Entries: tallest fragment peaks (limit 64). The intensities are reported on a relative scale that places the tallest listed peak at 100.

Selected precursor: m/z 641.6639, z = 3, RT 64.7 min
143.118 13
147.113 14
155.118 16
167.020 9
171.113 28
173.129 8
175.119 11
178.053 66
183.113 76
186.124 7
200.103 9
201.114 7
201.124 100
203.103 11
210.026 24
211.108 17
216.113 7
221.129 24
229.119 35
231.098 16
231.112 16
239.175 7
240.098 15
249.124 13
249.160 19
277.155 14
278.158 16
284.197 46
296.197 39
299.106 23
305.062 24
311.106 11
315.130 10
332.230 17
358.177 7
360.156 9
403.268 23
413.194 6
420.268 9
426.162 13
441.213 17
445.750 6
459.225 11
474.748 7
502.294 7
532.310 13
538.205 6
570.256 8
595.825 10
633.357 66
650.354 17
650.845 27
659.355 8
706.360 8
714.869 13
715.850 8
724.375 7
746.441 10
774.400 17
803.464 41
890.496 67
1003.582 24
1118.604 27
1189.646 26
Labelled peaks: 147.113 y1+ +K, 332.230 y2+ +K(cam), 403.268 y3+ +A, 532.310 y4+ +E, 633.357 y5+ +T, 746.441 y6+ +I, 803.464 y7+ +G, 890.496 y8+ +S, 445.750 y8++, 1003.582 y9+ +L, 502.294 y9++, 1118.604 y10+ +D, 1189.646 y11+ +A, 659.355 y12++ +Q, 774.400 y14++ +TE, 229.119 b2+ +EV, 650.354 y12-H2O++, 650.845 y12-NH3++, 714.869 y13-H2O++, 211.108 b2-H2O+, 358.177 b3-H2O+, 459.225 b4-H2O+, 201.124 a2+, 143.118 int. GI-CO, 171.113 int. GI, 200.103 int. QA, 203.103 int. TE-CO, 221.129 int. FT-CO, 231.098 int. TE, 231.112 int. FT-H2O, 249.124 int. FT, 315.130 int. QAD
Top hit: EVFTEQADLSGITEAK(cam)K
Probability: 85%
Next best: none of these 15%
Chemical formula: C83H135N21O31
Calculated mass: 1921.9633 Da
Bond coverage: 14 of 16
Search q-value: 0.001
From protein: Serine (or cysteine) peptidase inhibitor, clade A, member 3K (Serpina3k, A0A0R4J0I1)
Position in protein: 335-351
Organism: Mus musculus
Neutral mass: 1921.970 Da

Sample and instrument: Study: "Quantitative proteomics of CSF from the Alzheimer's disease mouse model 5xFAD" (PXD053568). The sample under study is from Mus musculus. Recorded for this sample: material: cerebrospinal fluid. The proteins underwent trypsin digestion. Note that the data were acquired on Q Exactive HF with HCD fragmentation.